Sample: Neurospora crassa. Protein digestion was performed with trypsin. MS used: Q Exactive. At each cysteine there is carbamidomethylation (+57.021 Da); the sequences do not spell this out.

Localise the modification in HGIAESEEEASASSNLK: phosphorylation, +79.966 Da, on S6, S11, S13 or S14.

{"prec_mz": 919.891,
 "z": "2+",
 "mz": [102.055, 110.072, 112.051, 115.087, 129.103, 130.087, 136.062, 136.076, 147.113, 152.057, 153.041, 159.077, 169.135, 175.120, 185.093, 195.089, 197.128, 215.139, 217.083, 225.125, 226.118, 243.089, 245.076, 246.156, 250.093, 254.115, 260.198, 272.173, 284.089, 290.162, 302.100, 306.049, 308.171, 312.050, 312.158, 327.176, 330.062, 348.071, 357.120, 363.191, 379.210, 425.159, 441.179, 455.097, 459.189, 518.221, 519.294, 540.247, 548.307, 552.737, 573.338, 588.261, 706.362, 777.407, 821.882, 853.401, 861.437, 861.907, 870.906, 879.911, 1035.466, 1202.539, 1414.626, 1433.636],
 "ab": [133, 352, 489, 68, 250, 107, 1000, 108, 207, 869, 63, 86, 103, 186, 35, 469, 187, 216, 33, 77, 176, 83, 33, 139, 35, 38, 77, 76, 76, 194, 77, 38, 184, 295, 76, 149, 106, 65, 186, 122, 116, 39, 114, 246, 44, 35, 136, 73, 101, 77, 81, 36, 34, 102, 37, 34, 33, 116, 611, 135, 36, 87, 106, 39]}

Fits S6, not S11: y7 at 706.362 and y8 at 777.407. The assignment to S6 agrees with y5 at 548.307, y7 at 706.362 and y8 at 777.407, while the assignment to S13 does not. Looking at y5 at 548.307, y7 at 706.362 and y8 at 777.407, the match is with S6, not with S14. S6 bears the modification, and the peptide is HGIAES(+79.97)EEEASASSNLK.

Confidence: 0.98
What each peak is: immonium E 102.055 | immonium H 110.072 | y1-H2O 129.103 | y1-NH3 130.087 | y1 147.113 | b2 195.089 | y2 260.198 | b3-H2O 290.162 | b3 308.171 | b4 379.210 | b10-H3PO4++ 518.221 | y5 548.307 | y7 706.362 | y8 777.407 | parent-H3PO4++ 870.906 | y14-H3PO4 1433.636